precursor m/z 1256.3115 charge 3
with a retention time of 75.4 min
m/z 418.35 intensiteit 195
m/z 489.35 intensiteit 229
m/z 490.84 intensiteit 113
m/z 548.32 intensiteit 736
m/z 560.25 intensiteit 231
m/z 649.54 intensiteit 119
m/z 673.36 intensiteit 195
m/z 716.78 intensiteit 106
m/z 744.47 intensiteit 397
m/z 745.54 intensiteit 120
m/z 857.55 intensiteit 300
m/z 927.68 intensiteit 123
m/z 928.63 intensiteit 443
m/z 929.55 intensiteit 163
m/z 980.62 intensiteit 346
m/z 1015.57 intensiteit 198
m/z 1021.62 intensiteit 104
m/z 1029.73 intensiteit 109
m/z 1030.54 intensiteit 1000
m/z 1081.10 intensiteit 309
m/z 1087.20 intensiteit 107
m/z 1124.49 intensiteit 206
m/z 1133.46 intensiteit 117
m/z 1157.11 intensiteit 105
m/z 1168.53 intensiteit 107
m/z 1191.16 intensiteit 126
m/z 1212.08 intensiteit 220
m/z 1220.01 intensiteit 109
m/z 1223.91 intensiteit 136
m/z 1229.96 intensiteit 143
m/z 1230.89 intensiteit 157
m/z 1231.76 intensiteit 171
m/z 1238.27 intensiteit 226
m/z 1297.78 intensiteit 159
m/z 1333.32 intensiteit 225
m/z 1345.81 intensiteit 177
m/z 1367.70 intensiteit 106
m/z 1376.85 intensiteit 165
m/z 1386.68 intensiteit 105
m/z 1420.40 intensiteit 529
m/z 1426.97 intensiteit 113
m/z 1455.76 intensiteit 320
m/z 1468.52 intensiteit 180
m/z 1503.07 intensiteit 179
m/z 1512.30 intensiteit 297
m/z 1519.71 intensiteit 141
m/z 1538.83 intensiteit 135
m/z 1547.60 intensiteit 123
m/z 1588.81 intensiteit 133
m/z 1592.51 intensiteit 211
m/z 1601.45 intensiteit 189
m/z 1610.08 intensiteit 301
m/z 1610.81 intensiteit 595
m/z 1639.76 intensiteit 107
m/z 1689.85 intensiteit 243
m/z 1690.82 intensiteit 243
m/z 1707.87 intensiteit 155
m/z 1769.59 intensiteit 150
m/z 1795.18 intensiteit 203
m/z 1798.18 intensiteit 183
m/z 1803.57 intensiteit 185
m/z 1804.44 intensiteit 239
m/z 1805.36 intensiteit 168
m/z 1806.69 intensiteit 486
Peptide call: (+304.21)-LAALALASSENSSSTPEECEEM(+15.99)SEK(+304.21)PK(+304.21)
Posterior probability: 95%
Also possible: -
Monoisotopic mass: 3765.9110 Da | Error: +0.4 ppm | Explained intensity: 65% | Source protein: Nucleolar protein 56 (NOP56, O00567) | Position in protein: 454-480 | Protein's organism: Homo sapiens | Precursor neutral mass: 3765.913 Da | Order not fixed by the main ion series: P16-E24, P26-K27
Fragment assignments:
b1	418.35
b2	489.35
y3++	490.84
y2	548.32
b3	560.25
b4	673.36
b5	744.47
b5 13C	745.54
b6	857.55
b7	928.63
b7 13C	929.55
y3	980.62
b8	1015.57
y12++	1030.54
y13++	1081.10
y14++	1124.49
y15++	1168.53
y16++	1212.08
b10	1231.76
y18++	1333.32
b11	1345.81
y19-H2O++	1367.70
y19++	1376.85
y20++	1420.40
y21++	1455.76
y22++	1512.30
b13	1519.71
y23-H2O++	1538.83
y23++	1547.60
b14-H2O	1588.81
b25-H2O++	1601.45
b25++	1610.08
y25++	1639.76
b15-H2O	1689.85
b15-H2O 13C	1690.82
b15	1707.87

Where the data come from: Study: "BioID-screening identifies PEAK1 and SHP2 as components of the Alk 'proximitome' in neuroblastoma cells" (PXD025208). Source organism: Homo sapiens. Sample details: strain: neuroblastoma cell line expressing inducible ALK-BirA*; material: cells; extract: streptavidin pull-down of biotinylated proteins. Digestion of the proteins employed trypsin. Data were collected with CID fragmentation on Orbitrap Fusion Lumos. Expect fragment mass errors of up to 0.5 m/z.